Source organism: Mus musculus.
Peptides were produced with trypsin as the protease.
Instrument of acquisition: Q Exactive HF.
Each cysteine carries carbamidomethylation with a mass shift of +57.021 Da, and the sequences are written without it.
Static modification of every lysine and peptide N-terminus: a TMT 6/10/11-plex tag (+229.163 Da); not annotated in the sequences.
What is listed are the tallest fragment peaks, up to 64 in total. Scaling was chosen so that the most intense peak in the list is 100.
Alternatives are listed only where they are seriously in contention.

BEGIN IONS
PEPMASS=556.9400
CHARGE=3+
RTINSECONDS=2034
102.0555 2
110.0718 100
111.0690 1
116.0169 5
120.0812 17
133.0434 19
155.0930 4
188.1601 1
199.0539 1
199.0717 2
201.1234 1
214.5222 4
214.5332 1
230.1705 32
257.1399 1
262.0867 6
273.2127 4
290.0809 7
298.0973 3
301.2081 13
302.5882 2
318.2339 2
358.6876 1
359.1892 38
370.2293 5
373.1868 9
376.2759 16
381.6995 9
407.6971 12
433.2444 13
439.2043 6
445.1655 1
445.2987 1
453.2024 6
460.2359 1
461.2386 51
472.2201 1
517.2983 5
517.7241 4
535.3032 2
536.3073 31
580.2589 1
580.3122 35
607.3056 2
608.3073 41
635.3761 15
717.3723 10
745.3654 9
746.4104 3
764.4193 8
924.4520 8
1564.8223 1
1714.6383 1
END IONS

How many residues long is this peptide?
Peptide length = 9 residues.

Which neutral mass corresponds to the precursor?
1667.798 Da = 3 × (m/z − 1.00728).

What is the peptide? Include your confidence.
* ACFHCEVCK	99%

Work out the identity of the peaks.
376.2759: y_1 +K, 536.3073: y_2 +C, 635.3761: y_3 +V, 764.4193: y_4 +E, 924.4520: y_5 +C, 301.2081: b_1 +A, 461.2386: b_2 +C, 608.3073: b_3 +F, 745.3654: b_4 +H, 373.1868: b_4^2, 453.2024: b_5^2 +C, 517.7241: b_6^2 +E, 746.4104: y_4-18, 273.2127: a_1, 433.2444: a_2, 580.3122: a_3, 717.3723: a_4, 262.0867: internal CE-28, 290.0809: internal CE, 298.0973: internal HC, 445.1655: internal CFH, 102.0555: immonium E, 110.0718: immonium H, 120.0812: immonium F, 133.0434: immonium C(cam), 230.1705: tag ion